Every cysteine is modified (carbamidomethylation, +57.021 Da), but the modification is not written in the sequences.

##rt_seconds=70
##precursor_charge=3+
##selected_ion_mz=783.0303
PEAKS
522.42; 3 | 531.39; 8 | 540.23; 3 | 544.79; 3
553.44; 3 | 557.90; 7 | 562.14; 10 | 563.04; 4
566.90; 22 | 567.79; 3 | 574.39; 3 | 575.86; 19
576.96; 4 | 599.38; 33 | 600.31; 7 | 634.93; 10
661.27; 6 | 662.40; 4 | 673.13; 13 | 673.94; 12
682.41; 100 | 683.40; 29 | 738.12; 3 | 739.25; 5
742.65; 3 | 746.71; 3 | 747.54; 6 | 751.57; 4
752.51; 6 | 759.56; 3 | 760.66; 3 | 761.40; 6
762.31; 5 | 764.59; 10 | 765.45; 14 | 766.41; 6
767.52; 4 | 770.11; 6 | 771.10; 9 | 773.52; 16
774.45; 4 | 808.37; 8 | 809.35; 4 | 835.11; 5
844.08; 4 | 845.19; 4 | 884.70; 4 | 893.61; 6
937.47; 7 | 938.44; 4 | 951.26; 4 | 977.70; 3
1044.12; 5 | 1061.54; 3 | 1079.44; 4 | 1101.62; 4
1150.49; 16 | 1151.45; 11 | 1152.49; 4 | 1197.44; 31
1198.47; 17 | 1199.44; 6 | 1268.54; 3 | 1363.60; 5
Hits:
* TLHFGTSATYAPYEFVDADNK, strong
Molecular formula: C107H151N25O35
Calculated mass: 2346.0804 Da
Error: -4.8 ppm
Backbone bonds with an ion: 7 of 20
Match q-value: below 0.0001
Order taken from the database: T1-Y10, P12-Y13, D17-D19, N20-K21
Peak annotations: 562.14: y5, 661.27: y6, 808.37: y7, 937.47: y8, 1197.44: y10, 599.38: y10++, 1268.54: y11, 634.93: y11++, 1079.44: b10, 540.23: b10++, 1150.49: b11, 575.86: b11++, 1044.12: b19++, 566.90: b11-H2O++, 563.04: y5 isotope, 809.35: y7 isotope, 938.44: y8 isotope, 1151.45: b11 isotope, 1198.47: y10 isotope

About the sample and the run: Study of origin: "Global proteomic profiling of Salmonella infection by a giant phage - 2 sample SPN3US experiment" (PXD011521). The protease used was trypsin. Recorded on LTQ Orbitrap Velos. The fragment scans are low resolution (about ±0.5 m/z).